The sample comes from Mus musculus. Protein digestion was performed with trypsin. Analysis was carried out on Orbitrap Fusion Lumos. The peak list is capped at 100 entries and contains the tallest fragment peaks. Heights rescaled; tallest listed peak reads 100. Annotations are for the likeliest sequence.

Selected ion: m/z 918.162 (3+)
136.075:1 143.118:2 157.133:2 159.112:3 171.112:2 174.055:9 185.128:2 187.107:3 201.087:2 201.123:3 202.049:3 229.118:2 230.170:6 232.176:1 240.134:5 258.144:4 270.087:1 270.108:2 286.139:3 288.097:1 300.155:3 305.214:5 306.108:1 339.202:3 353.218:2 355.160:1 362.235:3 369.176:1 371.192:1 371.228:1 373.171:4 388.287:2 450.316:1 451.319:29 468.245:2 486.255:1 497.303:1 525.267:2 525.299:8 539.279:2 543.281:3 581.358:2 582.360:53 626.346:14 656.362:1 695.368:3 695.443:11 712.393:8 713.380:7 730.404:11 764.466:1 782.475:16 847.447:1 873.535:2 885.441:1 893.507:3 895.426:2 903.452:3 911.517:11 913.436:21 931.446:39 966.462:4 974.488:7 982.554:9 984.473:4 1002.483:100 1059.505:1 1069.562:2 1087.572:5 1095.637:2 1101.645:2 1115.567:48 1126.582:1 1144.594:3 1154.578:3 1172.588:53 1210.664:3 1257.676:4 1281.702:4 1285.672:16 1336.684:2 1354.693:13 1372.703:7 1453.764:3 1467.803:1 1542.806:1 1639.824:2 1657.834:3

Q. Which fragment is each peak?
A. 451.319 -> y1, 582.360 -> y2, 695.443 -> y3, 782.475 -> y4, 911.517 -> y5, 982.554 -> y6, 1095.637 -> y7, 1210.664 -> y8, 1281.702 -> y9, 1467.803 -> y11, 362.235 -> b1, 525.299 -> b2, 626.346 -> b3, 713.380 -> b4, 931.446 -> b5, 1002.483 -> b6, 1115.567 -> b7, 1172.588 -> b8, 1285.672 -> b9, 1372.703 -> b10, 1542.806 -> b12, 1657.834 -> b13, 764.466 -> y4-H2O, 893.507 -> y5-H2O, 695.368 -> b4-H2O, 913.436 -> b5-H2O, 984.473 -> b6-H2O, 1154.578 -> b8-H2O, 1354.693 -> b10-H2O, 1453.764 -> b11-H2O, 1639.824 -> b13-H2O, 497.303 -> a2, 903.452 -> a5, 974.488 -> a6, 1087.572 -> a7, 1144.594 -> a8, 1257.676 -> a9, 143.118 -> internal IG-CO, 157.133 -> internal AI-CO, 159.112 -> internal SV-CO, 171.112 -> internal IG, 185.128 -> internal AI, 187.107 -> internal SV, 201.087 -> internal AE, 201.123 -> internal LS, 229.118 -> internal DL, 240.134 -> internal GLS-H2O, 258.144 -> internal GLS, 286.139 -> internal VAD, 288.097 -> internal SW[+31.9898]-H2O, 300.155 -> internal ADL, 306.108 -> internal SW[+31.9898], 371.192 -> internal ADLA, 371.228 -> internal IGLS, 373.171 -> internal SVAD, 136.075 -> imm. Y, 305.214 -> tag ion

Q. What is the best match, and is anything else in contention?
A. [+304.2071]-GYTSW[+31.9898]AIGLSVADLAESIMK[+304.2071]
Certainty: 0.90
Could also be: none

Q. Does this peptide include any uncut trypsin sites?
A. Zero.

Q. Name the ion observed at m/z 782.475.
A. m/z 782.475 = y4; the last 4 residues (SIMK), charge 1+.